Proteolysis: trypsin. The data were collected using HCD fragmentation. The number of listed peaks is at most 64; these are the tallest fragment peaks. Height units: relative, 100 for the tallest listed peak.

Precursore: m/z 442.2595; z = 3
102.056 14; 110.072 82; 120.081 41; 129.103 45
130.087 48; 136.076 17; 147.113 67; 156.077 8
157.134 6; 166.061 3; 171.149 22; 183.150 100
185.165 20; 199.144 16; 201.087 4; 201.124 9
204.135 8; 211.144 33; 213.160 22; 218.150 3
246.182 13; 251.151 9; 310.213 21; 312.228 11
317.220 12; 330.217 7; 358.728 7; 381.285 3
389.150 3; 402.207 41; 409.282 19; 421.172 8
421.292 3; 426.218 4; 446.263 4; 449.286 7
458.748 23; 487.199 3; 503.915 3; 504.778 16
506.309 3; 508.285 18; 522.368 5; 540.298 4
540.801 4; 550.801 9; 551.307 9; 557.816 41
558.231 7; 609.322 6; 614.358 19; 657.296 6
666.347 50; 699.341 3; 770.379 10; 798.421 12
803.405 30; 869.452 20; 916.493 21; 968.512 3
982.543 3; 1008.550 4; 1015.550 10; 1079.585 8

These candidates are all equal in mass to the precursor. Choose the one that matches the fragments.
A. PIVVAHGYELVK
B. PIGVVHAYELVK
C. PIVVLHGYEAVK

Answer: C (PIVVLHGYEAVK). Looking at matched b and y ions, we get 13 for A, 7 for B and 24 for C.

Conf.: near certain, 99%
Peak identities: 102.056 (immonium E) | 110.072 (immonium H) | 129.103 (y1-H2O) | 130.087 (y1-NH3) | 136.076 (immonium Y) | 147.113 (y1) | 171.149 (internal-VV-CO) | 183.150 (a2) | 185.165 (internal-IV-CO) | 199.144 (internal-VV) | 201.087 (internal-EA) | 211.144 (b2) | 213.160 (internal-IV) | 246.182 (y2) | 251.151 (internal-LH) | 310.213 (b3) | 312.228 (internal-IVV) | 317.220 (y3) | 330.217 (b6^2+) | 358.728 (b7^2+) | 381.285 (a4) | 402.207 (y7^2+) | 409.282 (b4) | 421.172 (internal-GYEA) | 446.263 (y4) | 449.286 (internal-VVLH) | 458.748 (y8^2+) | 504.778 (b9^2+) | 508.285 (y9^2+) | 522.368 (b5) | 540.298 (b10^2+) | 540.801 (b10^2+ M+1) | 557.816 (y10^2+) | 609.322 (y5) | 614.358 (y11^2+) | 666.347 (y6) | 803.405 (y7) | 916.493 (y8) | 1008.550 (b9) | 1015.550 (y9) | 1079.585 (b10)